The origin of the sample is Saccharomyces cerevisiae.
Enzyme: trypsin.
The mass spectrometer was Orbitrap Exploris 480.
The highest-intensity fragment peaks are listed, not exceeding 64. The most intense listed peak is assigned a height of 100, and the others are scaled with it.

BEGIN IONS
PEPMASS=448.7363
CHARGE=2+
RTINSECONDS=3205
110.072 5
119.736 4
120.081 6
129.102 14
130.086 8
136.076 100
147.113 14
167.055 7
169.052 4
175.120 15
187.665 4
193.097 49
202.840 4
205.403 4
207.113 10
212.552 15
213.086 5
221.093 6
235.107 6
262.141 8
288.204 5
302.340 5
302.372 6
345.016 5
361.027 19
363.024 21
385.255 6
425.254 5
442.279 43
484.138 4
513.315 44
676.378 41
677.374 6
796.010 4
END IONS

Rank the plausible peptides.
GYYAGPLR
Posterior probability: 99%

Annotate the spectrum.
136.076 (immonium Y); 175.120 (y1); 193.097 (a2); 207.113 (YA-CO internal); 221.093 (b2); 235.107 (YA internal); 288.204 (y2); 385.255 (y3); 425.254 (y4-NH3); 442.279 (y4); 513.315 (y5); 676.378 (y6)

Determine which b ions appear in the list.
b2.